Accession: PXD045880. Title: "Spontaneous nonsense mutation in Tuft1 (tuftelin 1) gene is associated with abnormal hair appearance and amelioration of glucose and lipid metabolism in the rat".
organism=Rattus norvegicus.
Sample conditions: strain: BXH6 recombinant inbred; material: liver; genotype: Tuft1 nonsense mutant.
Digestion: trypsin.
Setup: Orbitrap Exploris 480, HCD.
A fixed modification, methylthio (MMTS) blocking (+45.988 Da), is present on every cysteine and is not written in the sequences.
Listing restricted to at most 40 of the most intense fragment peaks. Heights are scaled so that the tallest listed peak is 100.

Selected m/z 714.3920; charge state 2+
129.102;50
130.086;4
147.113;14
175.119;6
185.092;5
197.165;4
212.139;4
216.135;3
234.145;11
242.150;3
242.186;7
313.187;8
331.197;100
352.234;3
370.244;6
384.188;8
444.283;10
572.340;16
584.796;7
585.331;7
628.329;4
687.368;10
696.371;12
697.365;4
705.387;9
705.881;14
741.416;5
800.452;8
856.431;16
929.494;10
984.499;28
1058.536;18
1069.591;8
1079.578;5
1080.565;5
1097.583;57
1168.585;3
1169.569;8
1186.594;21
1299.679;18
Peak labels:
- y3, 331.197
- b10, 1097.583
- y1-H2O, 129.102
- b9, 984.499
- y11, 1186.594
- y12, 1299.679
- y10, 1058.536
- y6, 572.340
- y1, 147.113
- precursor-NH3²⁺, 705.881
- y2, 234.145
- y7, 687.368
- y4, 444.283
- y9, 929.494
- precursor-H2O²⁺, 705.387
- y3-H2O, 313.187
- y8, 800.452
- y11-NH3, 1169.569
- a10, 1069.591
- b2, 242.186
- y11-H2O²⁺, 584.796
- b3, 370.244
- b6, 741.416
- internal PS, 185.092
- b10-H2O, 1079.578
- b10-NH3, 1080.565
- b5, 628.329
- y1-NH3, 130.086
- y11-H2O, 1168.585
- internal LQ, 242.150
- y2-H2O, 216.135
- b3-H2O, 352.234
ID: KLQEEIDGALPSK
Confidence in the match: 0.99
Elemental formula: C62H106N16O22
Theoretical neutral mass: 1426.7668 Da
Cleavages seen: 11 of 12
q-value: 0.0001
Precursor neutral mass: 1426.769 Da
Stretches of unproven order: G8-A9